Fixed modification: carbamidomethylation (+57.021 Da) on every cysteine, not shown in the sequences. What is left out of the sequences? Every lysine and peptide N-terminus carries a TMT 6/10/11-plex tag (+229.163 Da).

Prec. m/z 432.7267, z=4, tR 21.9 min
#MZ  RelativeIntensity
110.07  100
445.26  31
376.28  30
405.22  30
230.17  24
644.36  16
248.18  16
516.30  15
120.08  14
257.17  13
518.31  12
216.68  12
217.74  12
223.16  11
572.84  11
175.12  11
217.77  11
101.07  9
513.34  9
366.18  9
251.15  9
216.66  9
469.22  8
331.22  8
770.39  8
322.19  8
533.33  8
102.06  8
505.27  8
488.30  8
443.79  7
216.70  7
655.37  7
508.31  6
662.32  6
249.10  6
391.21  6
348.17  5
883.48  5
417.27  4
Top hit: TNAQHLDHIM[Oxidation]FR (99%)
Formula: C72[13C]4H119N22[15N]O21S | Error: +0.0 ppm | Explained intensity: 67% | Cleavages seen: 9 of 11 | Taxon: Rattus norvegicus | Neutral mass: 1726.878 Da | Order not shown by the fragments: L6-D7, H8-I9
Peak assignments:
101.07	Q immonium
110.07	H immonium
120.08	F immonium
175.12	y1
223.16	internal HL-CO
230.17	cleaved tag
251.15	internal HL
322.19	y2
331.22	b1
366.18	internal HLD
391.21	b5^2+
405.22	y3-CH4SO
417.27	a2
445.26	b2
469.22	y3
488.30	a3
505.27	b7^2+
516.30	b3
518.31	y4-CH4SO
644.36	b4
655.37	y5-CH4SO
770.39	y6-CH4SO
883.48	y7-CH4SO

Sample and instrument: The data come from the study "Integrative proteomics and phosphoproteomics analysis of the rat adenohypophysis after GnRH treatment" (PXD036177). Sample: Rattus norvegicus. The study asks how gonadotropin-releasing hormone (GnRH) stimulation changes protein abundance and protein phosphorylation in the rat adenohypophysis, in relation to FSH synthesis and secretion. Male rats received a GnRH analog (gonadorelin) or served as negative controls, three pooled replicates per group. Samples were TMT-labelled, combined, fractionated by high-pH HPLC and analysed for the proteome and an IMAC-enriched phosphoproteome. Experimental condition: material: adenohypophysis; multiplexed conditions: negative control and GnRH (gonadorelin) treated. Protein cleavage by trypsin. Instrument and fragmentation method: Q Exactive HF, HCD.